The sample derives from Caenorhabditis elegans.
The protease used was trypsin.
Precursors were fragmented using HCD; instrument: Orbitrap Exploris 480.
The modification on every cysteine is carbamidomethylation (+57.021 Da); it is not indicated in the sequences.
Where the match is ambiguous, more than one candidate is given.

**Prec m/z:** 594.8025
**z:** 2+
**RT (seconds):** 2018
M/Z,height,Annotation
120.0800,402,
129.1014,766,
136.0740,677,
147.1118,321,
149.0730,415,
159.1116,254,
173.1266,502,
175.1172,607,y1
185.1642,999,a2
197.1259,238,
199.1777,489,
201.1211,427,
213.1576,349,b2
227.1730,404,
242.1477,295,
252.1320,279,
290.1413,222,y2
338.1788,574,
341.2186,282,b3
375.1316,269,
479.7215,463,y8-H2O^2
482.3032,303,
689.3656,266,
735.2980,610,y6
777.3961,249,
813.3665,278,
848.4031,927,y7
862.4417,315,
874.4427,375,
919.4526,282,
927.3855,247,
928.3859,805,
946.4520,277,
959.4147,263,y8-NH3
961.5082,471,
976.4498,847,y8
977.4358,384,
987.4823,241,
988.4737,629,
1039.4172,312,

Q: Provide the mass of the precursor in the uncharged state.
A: Take the m/z, subtract 1.00728, multiply what remains by 2, and you get 1187.590 Da.

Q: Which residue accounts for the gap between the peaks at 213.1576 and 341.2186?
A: Subtraction gives 128.0610, which matches the residue mass of glutamine (Q) (128.0586).

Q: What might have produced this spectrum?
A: VIQLNAMEDR
Posterior probability: 90%

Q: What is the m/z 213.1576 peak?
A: Identity of m/z 213.1576: b2 - the first 2 residues (VI), charge 1+.